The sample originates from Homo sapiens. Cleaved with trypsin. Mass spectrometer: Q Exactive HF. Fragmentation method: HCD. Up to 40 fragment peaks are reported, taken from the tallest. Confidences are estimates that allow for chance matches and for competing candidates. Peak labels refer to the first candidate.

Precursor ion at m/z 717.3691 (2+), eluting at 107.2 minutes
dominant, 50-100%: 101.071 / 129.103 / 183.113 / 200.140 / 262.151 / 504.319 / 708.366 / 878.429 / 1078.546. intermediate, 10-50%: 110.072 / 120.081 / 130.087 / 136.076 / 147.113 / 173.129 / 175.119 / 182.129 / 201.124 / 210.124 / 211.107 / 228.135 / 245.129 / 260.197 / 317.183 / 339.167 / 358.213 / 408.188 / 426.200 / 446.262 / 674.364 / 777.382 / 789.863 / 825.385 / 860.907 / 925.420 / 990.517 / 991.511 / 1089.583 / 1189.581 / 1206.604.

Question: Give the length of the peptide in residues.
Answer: 13 residues long.

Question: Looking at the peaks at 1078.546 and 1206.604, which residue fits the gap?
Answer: Gap of 128.058 observed, consistent with residue mass 128.059 for glutamine (Q).

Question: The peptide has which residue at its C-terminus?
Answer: Lysine [K].

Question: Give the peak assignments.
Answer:
y1+	147.113
y2+	260.197
y4+	446.262
y7+	777.382
y8+	878.429
y9+	991.511
y10+	1078.546
y11+	1206.604
b2+	228.135
y1-H2O+	129.103
y1-NH3+	130.087
y11-NH3+	1189.581
b2-H2O+	210.124
b2-NH3+	211.107
b3-NH3+	339.167
b4-NH3+	426.200
a1+	101.071
a2+	200.140
p-H2O++	708.366
int(SL-CO)	173.129
int(SL-H2O)	183.113
int(SL)	201.124

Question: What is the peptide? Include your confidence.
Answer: QVQSLTCEVDALK
How sure: secure, 99%
Other candidates: n/a

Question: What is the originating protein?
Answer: Vimentin (VIM, P08670), residues 322 to 334.

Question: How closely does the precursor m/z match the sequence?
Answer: Theoretical m/z = 717.3689, thus error = +0.3 ppm.